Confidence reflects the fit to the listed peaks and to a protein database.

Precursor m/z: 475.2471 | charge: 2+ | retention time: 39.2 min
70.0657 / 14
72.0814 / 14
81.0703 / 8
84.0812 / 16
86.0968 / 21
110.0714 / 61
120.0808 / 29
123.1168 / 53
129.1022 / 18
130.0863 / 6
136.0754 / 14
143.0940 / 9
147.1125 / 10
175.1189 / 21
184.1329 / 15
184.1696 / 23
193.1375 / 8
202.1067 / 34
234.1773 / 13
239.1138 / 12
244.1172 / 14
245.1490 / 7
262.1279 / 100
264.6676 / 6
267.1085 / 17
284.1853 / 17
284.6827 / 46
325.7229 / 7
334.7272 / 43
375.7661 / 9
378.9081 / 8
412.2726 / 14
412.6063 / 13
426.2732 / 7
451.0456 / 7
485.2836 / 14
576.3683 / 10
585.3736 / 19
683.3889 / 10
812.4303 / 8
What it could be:
- HETFFIR	very strong, 98%
Mass error: -2.2 ppm | Cleavages seen: 3 of 6 | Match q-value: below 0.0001 | Taxon: Mus musculus | Precursor neutral mass: 948.480 Da
Peak identities:
70.0657 / 14 = none
72.0814 / 14 = none
81.0703 / 8 = none
84.0812 / 16 = none
86.0968 / 21 = L/I immonium
110.0714 / 61 = H immonium
120.0808 / 29 = F immonium
123.1168 / 53 = none
129.1022 / 18 = none
130.0863 / 6 = none
136.0754 / 14 = none
143.0940 / 9 = none
147.1125 / 10 = none
175.1189 / 21 = y1
184.1329 / 15 = none
184.1696 / 23 = none
193.1375 / 8 = none
202.1067 / 34 = none
234.1773 / 13 = none
239.1138 / 12 = a2
244.1172 / 14 = none
245.1490 / 7 = none
262.1279 / 100 = none
264.6676 / 6 = none
267.1085 / 17 = b2
284.1853 / 17 = none
284.6827 / 46 = none
325.7229 / 7 = none
334.7272 / 43 = none
375.7661 / 9 = none
378.9081 / 8 = none
412.2726 / 14 = none
412.6063 / 13 = none
426.2732 / 7 = none
451.0456 / 7 = none
485.2836 / 14 = none
576.3683 / 10 = none
585.3736 / 19 = none
683.3889 / 10 = y5
812.4303 / 8 = y6

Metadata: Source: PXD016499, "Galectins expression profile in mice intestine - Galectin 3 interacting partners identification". The biological source of the sample is Mus musculus. The sample: strain: C57BL/6; material: jejunum enterocytes. Digestion of the proteins employed trypsin. Fragmentation: HCD.